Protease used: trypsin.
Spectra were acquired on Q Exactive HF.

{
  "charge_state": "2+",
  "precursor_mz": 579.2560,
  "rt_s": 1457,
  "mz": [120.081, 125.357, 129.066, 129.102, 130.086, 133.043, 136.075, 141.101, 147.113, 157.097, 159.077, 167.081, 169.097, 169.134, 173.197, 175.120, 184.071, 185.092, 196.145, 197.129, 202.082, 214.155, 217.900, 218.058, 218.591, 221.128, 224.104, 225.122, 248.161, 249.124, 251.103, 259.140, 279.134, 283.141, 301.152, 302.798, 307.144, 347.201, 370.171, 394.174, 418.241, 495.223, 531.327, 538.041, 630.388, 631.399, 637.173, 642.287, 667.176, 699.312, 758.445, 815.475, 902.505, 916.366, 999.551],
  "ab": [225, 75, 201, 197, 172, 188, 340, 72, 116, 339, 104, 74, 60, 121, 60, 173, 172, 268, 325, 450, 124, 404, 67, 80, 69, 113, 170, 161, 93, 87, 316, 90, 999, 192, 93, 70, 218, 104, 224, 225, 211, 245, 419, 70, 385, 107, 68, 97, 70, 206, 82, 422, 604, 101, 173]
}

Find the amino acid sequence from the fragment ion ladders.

At charge 2+, a precursor m/z of 579.2560 gives a neutral mass of 1156.497 Da.

Reading from the C-terminal end, the y series starts at water plus a proton (19.018):
y1 147.113: +128.095 = K
y2 307.144: +160.031 = C(+57.02)
y3 394.174: +87.030 = S
y4 495.223: +101.049 = T
y5 642.287: +147.064 = F
y6 699.312: +57.025 = G
y8 916.366: +217.054 = a gap (could be C(+57.02) + G, in either order)
MH+ minus the last y ion: 241.14 = a gap (could be L/I + Q, in either order)

Reading, N- to C-terminus: [241.14][217.054]GFTSC[Carbamidomethyl]K (unresolved stretches are given as masses).

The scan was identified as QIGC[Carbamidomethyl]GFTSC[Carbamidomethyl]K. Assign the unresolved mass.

- QI: calculated 241.143, observed 241.14
- GC[Carbamidomethyl]: calculated 217.052, observed 217.054
Peptide mass: 1156.501 Da (calculated).

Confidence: almost certain, 99%
Peak labels:
immonium F	120.081
y1-H2O	129.102
y1-NH3	130.086
immonium C(cam)	133.043
y1	147.113
a2	214.155
b2-NH3	225.122
y2	307.144
y3	394.174
y4	495.223
y5	642.287
y6	699.312
y8	916.366
Further peaks fit a co-eluting peptide: ASPSGQVLATAR [z=2] - b2 159.077, y1 175.120, y3 347.201, y4 418.241, y5 531.327, y8 815.475, y9 902.505, y10 999.551